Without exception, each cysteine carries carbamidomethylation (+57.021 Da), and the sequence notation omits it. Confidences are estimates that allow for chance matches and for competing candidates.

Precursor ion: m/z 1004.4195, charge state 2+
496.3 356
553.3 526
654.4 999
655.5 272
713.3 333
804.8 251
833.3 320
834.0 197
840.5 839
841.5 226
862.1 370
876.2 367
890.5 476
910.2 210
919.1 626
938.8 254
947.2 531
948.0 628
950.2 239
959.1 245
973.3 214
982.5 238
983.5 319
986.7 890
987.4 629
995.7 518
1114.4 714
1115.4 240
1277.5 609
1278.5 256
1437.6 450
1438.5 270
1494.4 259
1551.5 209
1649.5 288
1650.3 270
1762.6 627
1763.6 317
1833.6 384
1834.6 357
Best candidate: GGGGGGGGGGCYNCGETGHIAR, 99%
Elemental formula: C77H118N30O30S2
Explained intensity: 73%
Species: Oryza sativa
Order not fixed by the main ion series: N13-C14, G15-E16
Fragment annotation:
496.3 → y4
553.3 → y5
654.4 → y6
840.5 → y8
1114.4 → y10
1277.5 → y11
1437.6 → y12
1551.5 → y14
804.8 → y15^2+
833.3 → y16^2+
862.1 → y17^2+
890.5 → y18^2+
919.1 → y19^2+
947.2 → y20^2+
1649.5 → b19
1762.6 → b20
1833.6 → b21
982.5 → y9-H2O
876.2 → b12-H2O
1494.4 → y13 or b18-H2O
995.7 → precursor-H2O^2+
655.5 → y6 isotope
841.5 → y8 isotope
1115.4 → y10 isotope
1278.5 → y11 isotope
1650.3 → b19 isotope
1763.6 → b20 isotope
1834.6 → b21 isotope

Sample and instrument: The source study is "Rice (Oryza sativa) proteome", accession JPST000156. organism=Oryza sativa. Tryptic digests of cultured rice cell proteins, optionally fractionated by SCX or IEF; nanoLC-MS/MS on an LTQ Orbitrap hybrid ion trap-orbitrap. Experimental condition: material: undifferentiated cultured cells; extract: tryptic digest; fraction: IEF fraction 5. The proteins were cleaved with trypsin. Recorded on LTQ Orbitrap. Fragment tolerance: 0.5 m/z.